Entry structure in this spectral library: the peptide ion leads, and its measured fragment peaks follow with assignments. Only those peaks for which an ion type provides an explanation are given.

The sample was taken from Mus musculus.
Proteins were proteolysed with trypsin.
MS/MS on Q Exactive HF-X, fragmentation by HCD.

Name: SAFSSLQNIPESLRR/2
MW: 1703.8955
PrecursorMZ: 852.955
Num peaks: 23
120.081 79 Imm-F
175.119 100 y(1)
201.123 9 SL internal
306.144 18 b(3)
393.178 9 b(4)
462.195 13 b(5)-H2O
514.319 9 y(4)-NH3
531.336 32 y(4)
575.282 15 b(6)-H2O
613.360 14 y(10) 2+
656.875 10 y(11) 2+
740.404 90 y(6)-NH3
757.430 42 y(6)
843.948 54 precursor-H2O 2+
844.446 81 precursor-NH3 2+
948.480 21 b(9)
967.537 20 y(8)-NH3
984.566 11 y(8)
1095.588 21 y(9)-NH3
1112.614 9 y(9)
1295.701 9 y(11)-NH3
1530.784 15 b(14)
1531.780 16 b(14) iso1
ID confidence: confident